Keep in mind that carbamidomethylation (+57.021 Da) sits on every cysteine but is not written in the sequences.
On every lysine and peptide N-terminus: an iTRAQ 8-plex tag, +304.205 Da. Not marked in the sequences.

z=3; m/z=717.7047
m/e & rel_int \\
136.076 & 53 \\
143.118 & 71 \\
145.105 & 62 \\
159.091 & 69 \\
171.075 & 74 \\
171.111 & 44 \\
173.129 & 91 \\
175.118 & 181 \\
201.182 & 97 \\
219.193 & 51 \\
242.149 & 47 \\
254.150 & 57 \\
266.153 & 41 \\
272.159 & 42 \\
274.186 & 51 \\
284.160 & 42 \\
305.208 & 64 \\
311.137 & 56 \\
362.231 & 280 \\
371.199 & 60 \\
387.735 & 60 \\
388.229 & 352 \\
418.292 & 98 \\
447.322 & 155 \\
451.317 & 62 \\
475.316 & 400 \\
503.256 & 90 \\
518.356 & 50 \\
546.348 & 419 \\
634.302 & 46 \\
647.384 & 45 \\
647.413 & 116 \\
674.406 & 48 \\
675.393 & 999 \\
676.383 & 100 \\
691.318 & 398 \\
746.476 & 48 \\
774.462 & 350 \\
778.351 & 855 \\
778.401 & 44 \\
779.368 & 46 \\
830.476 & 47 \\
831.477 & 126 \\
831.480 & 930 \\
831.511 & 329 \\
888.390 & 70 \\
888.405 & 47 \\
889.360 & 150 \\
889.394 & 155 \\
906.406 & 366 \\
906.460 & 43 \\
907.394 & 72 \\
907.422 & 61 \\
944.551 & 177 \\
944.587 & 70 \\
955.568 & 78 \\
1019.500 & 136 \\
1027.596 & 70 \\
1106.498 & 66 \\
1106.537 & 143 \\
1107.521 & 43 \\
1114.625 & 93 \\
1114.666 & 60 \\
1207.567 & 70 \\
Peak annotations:
y1 +R 175.118
y2 +V 274.186
y3 +N 388.229
y4 +D 503.256
y5 +M 634.302
y6 +G 691.318
y7 +S 778.351
y8 +Q 906.406
y9 +L 1019.500
y10 +S 1106.537
y11 +T 1207.567
b1 +G 362.231
b2 +L 475.316
b3 +A 546.348
b4 +E 675.393
b5 +V 774.462
b6 +G 831.480
b7 +L 944.587
y3-17 371.199
y8-18 888.405
y8-17 889.394
b8-18 1027.596
b9-18 1114.625
a2 447.322
a3 518.356
int. GL-28 143.118
int. GL 171.111
int. LQ 242.149
int. GLT-18 254.150
int. GLT 272.159
Top hit: GLAEVGLTSLQSGMDNVR
Match probability: 99%
PTMs: only the fixed ones
Monoisotopic mass: 2150.1308 Da
Matched intensity: 72%
Bond coverage: 17 of 17
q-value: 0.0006
Measured neutral mass: 2150.092 Da
Residues whose order the peaks leave open: none

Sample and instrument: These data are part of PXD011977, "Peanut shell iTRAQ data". Taxon: Arachis hypogaea. Proteolysis: trypsin. Instrument | TripleTOF 5600.